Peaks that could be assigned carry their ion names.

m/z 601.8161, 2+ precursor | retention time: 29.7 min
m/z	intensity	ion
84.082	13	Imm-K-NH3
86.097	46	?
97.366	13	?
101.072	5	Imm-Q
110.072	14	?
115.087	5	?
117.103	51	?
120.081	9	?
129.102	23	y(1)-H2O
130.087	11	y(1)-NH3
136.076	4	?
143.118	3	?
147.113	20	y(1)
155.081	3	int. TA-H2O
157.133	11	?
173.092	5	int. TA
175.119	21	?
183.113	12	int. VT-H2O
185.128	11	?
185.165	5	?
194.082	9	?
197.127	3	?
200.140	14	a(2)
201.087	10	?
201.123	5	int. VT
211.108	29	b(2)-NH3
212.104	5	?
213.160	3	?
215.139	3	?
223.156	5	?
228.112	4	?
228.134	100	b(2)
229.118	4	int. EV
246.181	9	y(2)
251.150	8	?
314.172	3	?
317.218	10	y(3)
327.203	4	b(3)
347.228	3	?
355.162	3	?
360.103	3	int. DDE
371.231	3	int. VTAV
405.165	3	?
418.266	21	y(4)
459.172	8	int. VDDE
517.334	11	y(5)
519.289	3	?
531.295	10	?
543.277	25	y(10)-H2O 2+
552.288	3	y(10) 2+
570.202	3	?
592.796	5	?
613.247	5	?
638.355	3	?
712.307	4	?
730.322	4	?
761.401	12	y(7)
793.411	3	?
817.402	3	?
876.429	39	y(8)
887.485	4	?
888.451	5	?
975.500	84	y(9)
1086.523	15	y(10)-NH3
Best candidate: VQVDDEVTAVK
Assignment confidence: 0.99
Theoretical neutral mass: 1201.6190 Da; Precursor mass error: -1.2 ppm; Source protein: DUF112 domain-containing protein (Pden_0306, A1AYS6); Taxon: Paracoccus denitrificans; Measured neutral mass: 1201.618 Da

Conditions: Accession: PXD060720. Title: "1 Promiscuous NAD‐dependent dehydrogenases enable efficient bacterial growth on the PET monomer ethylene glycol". The sample analysed here came from Paracoccus denitrificans SD1. Conditions of this sample: material: cells. The protein sample was treated with trypsin for digestion. Spectra were acquired by HCD fragmentation; the instrument was Orbitrap Exploris 480.